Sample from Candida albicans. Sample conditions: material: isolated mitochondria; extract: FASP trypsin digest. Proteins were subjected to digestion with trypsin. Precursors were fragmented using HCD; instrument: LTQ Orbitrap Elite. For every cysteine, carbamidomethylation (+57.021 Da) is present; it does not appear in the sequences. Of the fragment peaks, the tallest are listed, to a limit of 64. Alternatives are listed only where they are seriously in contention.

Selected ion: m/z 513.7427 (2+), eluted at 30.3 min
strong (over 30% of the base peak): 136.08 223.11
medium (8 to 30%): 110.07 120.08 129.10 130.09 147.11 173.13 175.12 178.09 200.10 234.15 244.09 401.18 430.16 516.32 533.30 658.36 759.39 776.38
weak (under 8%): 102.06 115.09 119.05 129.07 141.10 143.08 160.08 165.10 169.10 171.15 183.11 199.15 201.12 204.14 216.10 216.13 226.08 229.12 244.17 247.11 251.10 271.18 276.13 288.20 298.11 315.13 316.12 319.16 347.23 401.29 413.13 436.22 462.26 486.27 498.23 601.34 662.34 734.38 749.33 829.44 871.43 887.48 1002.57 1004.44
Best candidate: SYNEADISK - confident
Matched intensity: 57%
Backbone bonds with an ion: 7 of 8
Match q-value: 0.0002
From protein: Mitochondrial import inner membrane translocase subunit (TIM10, A0A1D8PLH1)
Protein positions: 46-54
Organism: Candida albicans
What each peak is: {"223.11": "a2", "136.08": "immonium Y", "129.10": "y1-H2O", "776.38": "y7", "234.15": "y2", "430.16": "int NEAD", "147.11": "y1", "244.09": "int NE", "130.09": "y1-NH3", "533.30": "y5", "173.13": "int IS-CO", "347.23": "y3", "251.10": "b2", "201.12": "int IS", "462.26": "y4", "662.34": "y6", "216.10": "int NE-CO", "102.06": "immonium E", "216.13": "y2-H2O", "229.12": "int DI", "298.11": "int EAD-H2O", "315.13": "int NEA", "226.08": "int NE-H2O", "316.12": "int EAD", "183.11": "int IS-H2O"}